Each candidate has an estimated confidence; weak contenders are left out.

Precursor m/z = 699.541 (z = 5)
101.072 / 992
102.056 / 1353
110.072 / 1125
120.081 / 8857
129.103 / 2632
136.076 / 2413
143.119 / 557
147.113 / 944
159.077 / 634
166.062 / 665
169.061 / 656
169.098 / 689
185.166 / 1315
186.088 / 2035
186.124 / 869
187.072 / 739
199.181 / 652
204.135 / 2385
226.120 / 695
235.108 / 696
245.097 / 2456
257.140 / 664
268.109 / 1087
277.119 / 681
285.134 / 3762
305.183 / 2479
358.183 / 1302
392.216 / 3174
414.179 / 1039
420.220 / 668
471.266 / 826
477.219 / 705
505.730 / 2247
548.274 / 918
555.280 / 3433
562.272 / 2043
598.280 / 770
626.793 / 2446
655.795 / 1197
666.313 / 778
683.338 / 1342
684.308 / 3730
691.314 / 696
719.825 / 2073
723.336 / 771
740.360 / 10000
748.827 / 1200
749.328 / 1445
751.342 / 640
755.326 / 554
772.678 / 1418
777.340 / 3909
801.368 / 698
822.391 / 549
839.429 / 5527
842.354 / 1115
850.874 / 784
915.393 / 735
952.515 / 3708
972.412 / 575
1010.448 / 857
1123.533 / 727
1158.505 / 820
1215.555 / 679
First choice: FHEFH[Carbamidomethyl]SPALEDADFENKPM[Oxidation]ILLVGQYSTGK - 70%
Fragment ions: 740.360 = y7; 120.081 = Imm-F; 839.429 = y8; 777.340 = b13^2+; 285.134 = b2; 684.308 = b11^2+; 952.515 = y9; 555.280 = y5; 392.216 = y4; 129.103 = y1-H2O; 305.183 = y3; 245.097 = PM[Oxidation] internal; 626.793 = b10^2+; 136.076 = Imm-Y; 204.135 = y2; 505.730 = b8^2+; 719.825 = b12^2+; 562.272 = b9^2+; 186.088 = GQ internal; 772.678 = b19^3+; 102.056 = Imm-E; 683.338 = y6; 358.183 = PM[Oxidation]I internal; 110.072 = Imm-H; 842.354 = b6; 414.179 = b3; 101.072 = Imm-Q; 147.113 = y1; 186.124 = y2-H2O; 1010.448 = b8; 471.266 = PM[Oxidation]IL internal; 1158.505 = b19^2+; 850.874 = b14^2+; 666.313 = y6-NH3; 723.336 = y7-NH3; 187.072 = DA internal; 915.393 = b15^2+; 1123.533 = b9; 691.314 = b17^3+; 169.098 = PA internal; 277.119 = EF internal; 420.220 = y8^2+; 257.140 = a2; 159.077 = TG internal; 972.412 = b16^2+; 755.326 = b5

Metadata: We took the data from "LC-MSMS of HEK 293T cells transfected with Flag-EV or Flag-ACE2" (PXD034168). The sample under study is from Homo sapiens. Anti-FLAG M2 immunoprecipitation from transfected HEK293T lysates, SDS-PAGE, whole-lane excision, in-gel trypsin digestion; Easy-nLC 1000 nanoLC coupled to Q Exactive, searched with Proteome Discoverer 1.4. Sample details: strain: HEK293T; material: cell lysate; genotype: Flag empty vector; treatment: bait: none (Flag empty vector control); extract: anti-FLAG M2 immunoprecipitation, whole gel lane. Digested with trypsin. Fragmentation was carried out by HCD, with Q Exactive HF as the instrument.